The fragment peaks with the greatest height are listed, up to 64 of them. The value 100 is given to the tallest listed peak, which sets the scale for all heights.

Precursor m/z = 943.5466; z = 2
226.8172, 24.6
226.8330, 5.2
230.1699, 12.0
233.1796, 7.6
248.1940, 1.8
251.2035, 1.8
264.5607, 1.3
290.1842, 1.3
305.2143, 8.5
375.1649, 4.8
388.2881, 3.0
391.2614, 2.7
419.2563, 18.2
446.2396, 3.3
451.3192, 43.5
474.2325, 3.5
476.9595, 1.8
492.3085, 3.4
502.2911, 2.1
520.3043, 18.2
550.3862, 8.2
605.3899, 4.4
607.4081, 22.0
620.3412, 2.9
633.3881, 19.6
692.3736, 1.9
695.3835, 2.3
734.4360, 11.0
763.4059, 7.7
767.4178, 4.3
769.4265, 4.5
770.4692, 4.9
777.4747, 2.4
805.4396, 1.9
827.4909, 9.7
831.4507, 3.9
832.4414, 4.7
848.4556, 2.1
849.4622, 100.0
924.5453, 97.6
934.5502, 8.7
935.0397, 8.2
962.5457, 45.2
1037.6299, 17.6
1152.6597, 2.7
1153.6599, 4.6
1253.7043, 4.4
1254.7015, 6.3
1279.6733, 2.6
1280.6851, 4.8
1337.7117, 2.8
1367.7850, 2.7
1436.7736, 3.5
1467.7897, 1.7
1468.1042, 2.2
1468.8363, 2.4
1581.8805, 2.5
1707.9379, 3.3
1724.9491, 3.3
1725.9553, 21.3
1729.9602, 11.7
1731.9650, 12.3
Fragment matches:
  451.3192 y1
  550.3862 y2
  607.4081 y3
  770.4692 y4
  827.4909 y5
  924.5453 y6
  1037.6299 y7
  1152.6597 y8
  1253.7043 y9
  419.2563 b1
  520.3043 b2
  633.3881 b3
  734.4360 b4
  849.4622 b5
  962.5457 b6
  1279.6733 b9
  502.2911 b2-18
  831.4507 b5-18
  832.4414 b5-17
  391.2614 a1
  492.3085 a2
  605.3899 a3
  934.5502 a6
  935.0397 precursor-17(2+)
  375.1649 internal PGYG
  474.2325 internal PGYGV
  305.2143 whole tag
  1254.7015 y9 iso1
Proposed peptide: [TMTpro]-NTLTDIPGYGVK[TMTpro]
Confidence: 0.99
Next best: none found
Theoretical neutral mass: 1885.0806 Da
Share of listed intensity explained: 74%
Backbone bonds with an ion: 11 of 11
Measured neutral mass: 1885.079 Da
Residues the ladder does not order: none

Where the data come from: Sample species: Bdellovibrio bacteriovorus HD100. Recorded for this sample: strain: HD100 and K-12 MG1655; material: cell pellet; genotype: wild type; medium: Ca/HEPES buffer. Proteins were digested with trypsin. MS used: Orbitrap Fusion Lumos.